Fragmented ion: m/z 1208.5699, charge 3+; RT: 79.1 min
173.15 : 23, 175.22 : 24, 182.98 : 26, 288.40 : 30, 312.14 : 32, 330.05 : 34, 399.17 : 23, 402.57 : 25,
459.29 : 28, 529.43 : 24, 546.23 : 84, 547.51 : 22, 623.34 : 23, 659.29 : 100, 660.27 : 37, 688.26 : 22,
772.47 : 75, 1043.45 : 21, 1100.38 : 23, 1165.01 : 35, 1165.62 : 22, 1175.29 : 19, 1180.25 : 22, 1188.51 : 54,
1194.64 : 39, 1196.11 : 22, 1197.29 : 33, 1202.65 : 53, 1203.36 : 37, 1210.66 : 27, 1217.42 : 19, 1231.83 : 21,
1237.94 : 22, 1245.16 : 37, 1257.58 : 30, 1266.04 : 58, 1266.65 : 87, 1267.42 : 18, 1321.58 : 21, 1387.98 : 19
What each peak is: a(2) = 173.15 | y(1) = 175.22 | b(2)-H2O = 182.98 | y(2) = 288.40 | b(3)-H2O = 312.14 | b(3) = 330.05 | b(4)-H2O = 399.17 | y(3) = 459.29 | y(4) = 546.23 | y(5) = 659.29 | y(5) M+1 = 660.27 | y(13)^2 = 688.26 | y(6) = 772.47 | y(9) or y(21)^2 = 1043.45 | y(22)^2 = 1100.38 | y(33)^3 = 1165.62 | b(23)^2 = 1197.29 | parent-H2O^3 = 1202.65 | y(11) = 1231.83 | y(24)^2 = 1237.94 | y(25)-NH3^2 or y(25)-H2O^2 = 1257.58 | y(25)^2 = 1266.65 | y(26)-H2O^2 or y(26)-NH3^2 = 1321.58
Peptide call: EAESC(+57.02)DC(+57.02)LQGFQLTHSLGGGTGSGMGTLLISK(+43.01)IR
Match probability: 0.40
Next best: something unlisted, 0.60

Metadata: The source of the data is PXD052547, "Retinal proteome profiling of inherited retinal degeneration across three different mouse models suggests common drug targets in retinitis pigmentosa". Species of origin: Mus musculus. The study profiles the retinal proteome of three inherited retinal degeneration mouse models (rd10, RhoP23H/WT and Rpe65 knockout) against age- and sex-matched wild-type mice to find shared disease pathways and drug targets in retinitis pigmentosa. Cohorts were raised at two institutions and measured in three facilities with data-dependent or data-independent acquisition. The runs here are P23H heterozygous retinas from one data-dependent acquisition cohort. Sample conditions: material: retina; genotype: RhoP23H/WT heterozygous; health: retinitis pigmentosa model (autosomal dominant). Digestion: trypsin. Note that the data were acquired on Orbitrap Fusion Lumos with HCD fragmentation. Fragment masses are of low resolution, good to about 0.5 m/z.